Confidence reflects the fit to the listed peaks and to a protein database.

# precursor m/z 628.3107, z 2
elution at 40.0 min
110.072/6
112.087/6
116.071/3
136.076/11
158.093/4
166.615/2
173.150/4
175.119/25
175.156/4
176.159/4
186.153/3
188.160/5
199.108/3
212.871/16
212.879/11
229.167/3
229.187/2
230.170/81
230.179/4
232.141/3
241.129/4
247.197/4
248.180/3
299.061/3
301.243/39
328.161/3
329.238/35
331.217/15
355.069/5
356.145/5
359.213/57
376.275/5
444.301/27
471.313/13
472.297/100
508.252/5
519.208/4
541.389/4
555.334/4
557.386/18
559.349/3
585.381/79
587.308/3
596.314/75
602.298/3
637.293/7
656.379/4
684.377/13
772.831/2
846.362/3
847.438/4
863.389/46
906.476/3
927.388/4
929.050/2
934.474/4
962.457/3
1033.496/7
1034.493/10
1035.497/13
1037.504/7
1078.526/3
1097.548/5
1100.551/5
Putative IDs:
1. (+229.16)-VPEEYSM(+15.99)R (prob. 99%)
Chemical formula: C51[13C]4H87N12[15N]O18S
Share of listed intensity explained: 43%
Backbone bonds with an ion: 6 of 7
Protein match: Alpha-2-macroglobulin (A2M, F6RI47)
Organism: Equus caballus
Order taken from the database: P2-E3
Fragment annotation: 112.087 = imm(R-NH3); 136.076 = imm(Y); 158.093 = y1-NH3; 175.119 = y1; 230.170 = intact tag; 301.243 = a1; 329.238 = b1; 508.252 = y4-CH4SO; 555.334 = b3; 596.314 = parent-CH4SO^2+; 637.293 = y5-CH4SO; 656.379 = a4; 684.377 = b4; 847.438 = b5; 863.389 = y7-CH4SO; 906.476 = a6; 927.388 = y7; 934.474 = b6

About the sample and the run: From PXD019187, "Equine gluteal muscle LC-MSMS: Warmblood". Taxonomy: Equus caballus. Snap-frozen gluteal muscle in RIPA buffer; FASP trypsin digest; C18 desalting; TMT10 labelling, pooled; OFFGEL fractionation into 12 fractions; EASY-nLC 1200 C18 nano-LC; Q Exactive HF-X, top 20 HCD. The sample: strain: Warmblood; material: gluteus medius muscle; mixed groups: myofibrillar myopathy and control horses in one TMT10 set; extract: RIPA buffer protein extract, tryptic peptides. Protease: trypsin.